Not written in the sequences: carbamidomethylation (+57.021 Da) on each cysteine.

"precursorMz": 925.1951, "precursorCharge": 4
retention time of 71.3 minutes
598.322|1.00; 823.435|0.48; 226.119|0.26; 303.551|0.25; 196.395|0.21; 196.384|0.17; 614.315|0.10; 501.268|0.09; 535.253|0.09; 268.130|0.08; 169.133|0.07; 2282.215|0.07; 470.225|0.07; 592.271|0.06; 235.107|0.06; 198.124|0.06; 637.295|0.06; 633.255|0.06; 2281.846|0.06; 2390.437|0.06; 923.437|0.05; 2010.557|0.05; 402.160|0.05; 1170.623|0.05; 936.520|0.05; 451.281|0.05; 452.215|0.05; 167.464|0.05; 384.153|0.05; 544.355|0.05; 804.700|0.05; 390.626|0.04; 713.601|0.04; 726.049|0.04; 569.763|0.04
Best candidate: TGDAGPVGP(+15.99)P(+15.99)GP(+15.99)P(+15.99)GPPGPPGPPSGGFDFSFLPQPPQEK (10%) / TGDAGPVGP(+15.99)P(+15.99)GP(+15.99)PGPP(+15.99)GPPGPPSGGFDFSFLPQPPQEK (10%) / TGDAGPVGP(+15.99)P(+15.99)GP(+15.99)PGPPGPP(+15.99)GPPSGGFDFSFLPQPPQEK (10%)
The doubt is over which residue is modified.
Observed mass: 3696.751 Da
Peak annotations under the best match: {"198.124": "internal PQ-28", "226.119": "internal PQ", "235.107": "internal FS", "268.130": "internal P(+15.99)GP", "384.153": "b5-18", "402.160": "b5", "452.215": "internal PPQE", "501.268": "y4", "535.253": "internal P(+15.99)P(+15.99)GPPG", "598.322": "y5", "637.295": "b8-18", "823.435": "y7", "936.520": "y8", "1170.623": "y10"}

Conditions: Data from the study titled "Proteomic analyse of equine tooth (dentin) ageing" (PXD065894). Organism: Equus caballus. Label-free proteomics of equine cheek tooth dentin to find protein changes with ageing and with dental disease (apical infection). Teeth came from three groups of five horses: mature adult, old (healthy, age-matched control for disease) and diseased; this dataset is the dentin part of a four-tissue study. Sample details: material: dentin. Protease used: trypsin. Spectra were acquired on Q Exactive HF.